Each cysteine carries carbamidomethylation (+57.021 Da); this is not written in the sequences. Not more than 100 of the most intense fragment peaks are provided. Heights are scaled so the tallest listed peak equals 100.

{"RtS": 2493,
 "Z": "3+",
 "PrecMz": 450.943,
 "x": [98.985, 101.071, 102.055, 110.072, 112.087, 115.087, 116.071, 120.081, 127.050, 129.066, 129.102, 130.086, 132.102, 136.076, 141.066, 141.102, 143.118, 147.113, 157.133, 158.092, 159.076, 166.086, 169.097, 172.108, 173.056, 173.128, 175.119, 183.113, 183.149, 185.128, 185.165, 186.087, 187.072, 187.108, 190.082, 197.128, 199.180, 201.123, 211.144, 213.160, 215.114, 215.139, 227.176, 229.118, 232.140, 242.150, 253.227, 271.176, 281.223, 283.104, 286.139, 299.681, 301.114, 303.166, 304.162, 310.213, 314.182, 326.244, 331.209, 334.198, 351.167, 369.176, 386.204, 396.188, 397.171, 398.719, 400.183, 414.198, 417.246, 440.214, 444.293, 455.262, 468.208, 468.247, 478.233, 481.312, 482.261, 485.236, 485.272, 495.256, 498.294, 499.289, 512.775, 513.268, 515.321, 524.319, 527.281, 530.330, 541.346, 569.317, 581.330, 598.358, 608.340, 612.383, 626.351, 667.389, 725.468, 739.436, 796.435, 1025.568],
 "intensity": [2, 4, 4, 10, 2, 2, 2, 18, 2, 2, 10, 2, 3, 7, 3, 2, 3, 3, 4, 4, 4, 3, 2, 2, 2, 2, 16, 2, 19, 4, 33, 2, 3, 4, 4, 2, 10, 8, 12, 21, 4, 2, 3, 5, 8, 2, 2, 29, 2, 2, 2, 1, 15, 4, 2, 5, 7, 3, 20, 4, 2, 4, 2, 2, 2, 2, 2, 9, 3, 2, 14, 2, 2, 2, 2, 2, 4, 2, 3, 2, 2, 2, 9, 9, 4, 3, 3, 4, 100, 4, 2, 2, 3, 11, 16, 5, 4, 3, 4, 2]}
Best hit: VLLN[Deamidated]GQLAPIVGR
P(correct): 95%
Mods: deamidation on N4 | Molecular formula: C61H107N17O17 | Explained intensity: 67% | Cleavages seen: 10 of 12 | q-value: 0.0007 | Protein match: Alanine racemase (Cthe_2697, A3DIW7) | Protein's organism: Acetivibrio thermocellus
Ion assignments: 101.071 imm. Q, 112.087 imm. R-17, 141.102 int AP-28, 157.133 int LA-28, 158.092 y1-17, 169.097 int AP, 173.056 int N[Deamidated]G, 175.119 y1, 183.149 int PI-28, 185.128 int LA, 185.165 a2, 186.087 int GQ, 199.180 int LL-28, 201.123 int LN[Deamidated]-28, 211.144 int PI, 213.160 b2, 215.114 y2-17, 227.176 int LL, 229.118 int LN[Deamidated], 232.140 y2, 242.150 int QL, 271.176 y5^2, 286.139 int LN[Deamidated]G, 301.114 int N[Deamidated]GQ, 310.213 int PIV, 314.182 y3-17, 326.244 b3, 331.209 y3, 414.198 int LN[Deamidated]GQ, 444.293 y4, 498.294 b5, 524.319 y5-17, 541.346 y5, 598.358 a6, 608.340 b6-18, 612.383 y6, 626.351 b6, 725.468 y7, 739.436 b7, 1025.568 y10

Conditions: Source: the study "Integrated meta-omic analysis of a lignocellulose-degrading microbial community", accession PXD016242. Sample details: organism: SEM1b microbial consortium (Ruminiclostridium thermocellum, Coprothermobacter proteolyticus, Methanothermobacter thermautotrophicus and others); material: cells from culture; medium: spruce cellulose medium; time: 38 h. Proteins were proteolysed with trypsin. Acquisition details: instrument Q Exactive, fragmentation HCD.